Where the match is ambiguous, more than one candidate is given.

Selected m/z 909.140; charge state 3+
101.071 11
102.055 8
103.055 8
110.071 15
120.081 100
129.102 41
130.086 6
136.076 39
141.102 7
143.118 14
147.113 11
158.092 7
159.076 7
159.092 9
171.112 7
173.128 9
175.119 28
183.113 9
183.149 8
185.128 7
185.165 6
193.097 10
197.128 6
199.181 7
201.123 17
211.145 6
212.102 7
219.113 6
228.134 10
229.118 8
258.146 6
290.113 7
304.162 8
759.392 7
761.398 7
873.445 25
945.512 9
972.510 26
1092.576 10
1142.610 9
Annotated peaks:
mz,ion
175.119,y1
304.162,y2
759.392,y6
873.445,y7
972.510,y8
1142.610,y10
761.398,b6
945.512,b8
1092.576,b9
158.092,y1-NH3
143.118,int(GI-CO)
159.076,int(AS)
171.112,int(GI)
173.128,int(IS-CO)
183.113,int(IS-H2O)
185.128,int(LA)
201.123,int(IS)
219.113,int(AF)
228.134,int(NL)
229.118,int(VE)
102.055,Imm-E
110.071,Imm-H
120.081,Imm-F
136.076,Imm-Y
Best match: YFISHILAFFAASDGIVNENLVER (high, 90%)
Molecular formula: C127H189N31O36 | Monoisotopic mass: 2724.3912 Da | Protein's organism: Homo sapiens | Neutral mass: 2724.398 Da

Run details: Sample origin: Homo sapiens. Proteome profiling of primary human endothelial cells (HUVEC) and fibroblasts stimulated with interleukin 1-beta, fractionated into secreted, cytoplasmic and nuclear proteins, to define cell type-specific inflammatory signatures. This dataset holds the cytoplasmic fraction of untreated control endothelial cells only. Recorded for this sample: strain: HUVEC (primary human umbilical vein endothelial cells); material: endothelial cells; extract: cytoplasmic protein fraction; treatment: untreated control; method: Q Exactive, data-dependent acquisition, label-free. Proteolytic enzyme: trypsin. The peptide ions were fragmented by HCD.